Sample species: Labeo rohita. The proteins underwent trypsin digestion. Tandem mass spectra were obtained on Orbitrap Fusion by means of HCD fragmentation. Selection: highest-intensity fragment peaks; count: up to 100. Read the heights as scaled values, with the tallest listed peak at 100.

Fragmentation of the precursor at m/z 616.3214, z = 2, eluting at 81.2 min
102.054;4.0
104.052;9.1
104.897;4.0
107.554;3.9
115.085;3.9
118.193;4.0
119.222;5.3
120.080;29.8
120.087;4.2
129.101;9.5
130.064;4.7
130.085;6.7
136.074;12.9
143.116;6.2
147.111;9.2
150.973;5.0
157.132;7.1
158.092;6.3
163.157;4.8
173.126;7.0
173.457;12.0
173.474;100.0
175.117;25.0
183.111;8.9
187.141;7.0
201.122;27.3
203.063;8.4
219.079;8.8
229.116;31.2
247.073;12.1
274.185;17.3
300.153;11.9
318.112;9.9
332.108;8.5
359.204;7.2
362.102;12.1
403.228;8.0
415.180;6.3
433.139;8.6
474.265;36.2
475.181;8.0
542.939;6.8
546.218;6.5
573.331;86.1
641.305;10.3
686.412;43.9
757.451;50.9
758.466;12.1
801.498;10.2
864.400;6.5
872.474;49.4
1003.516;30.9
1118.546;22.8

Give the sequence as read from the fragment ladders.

Neutral precursor mass: 1230.628 Da, from m/z 616.3214 at charge 2+.

Stepping through the y ions from the C-terminus, beginning from water plus a proton (19.018):
y1 175.117: +156.099 = R
y2 274.185: +99.068 = V
y3 403.228: +129.043 = E
y4 474.265: +71.037 = A
y5 573.331: +99.066 = V
y6 686.412: +113.081 = L/I
y7 757.451: +71.039 = A
y8 872.474: +115.023 = D
y9 1003.516: +131.042 = M
y10 1118.546: +115.030 = D
The last y ion falls 113.09 short of MH+, which corresponds to L/I

The b series is read from the N-terminus and starts from a proton (1.007):
b2 229.116: +228.109 = a mass that would fit D + L/I, or E + V, or M + P
b4 475.181: +246.065 = a mass that would fit D + M
b5 546.218: +71.037 = A

The matching sequence is LDMDAIVAEVR, which has a calculated mass of 1230.628 Da. Note that the steps do not separate L from I.

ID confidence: almost certain, 99%
Peak labels: y1 (175.117), y2 (274.185), y3 (403.228), y4 (474.265), y5 (573.331), y6 (686.412), y7 (757.451), y8 (872.474), y9 (1003.516), y10 (1118.546), b2 (229.116), b4 (475.181), b5 (546.218), y1-NH3 (158.092), a2 (201.122), internal DM-CO (219.079), internal DM (247.073), internal DAI (300.153), internal MDA (318.112), internal DMDA (433.139), Imm-E (102.054), Imm-M (104.052)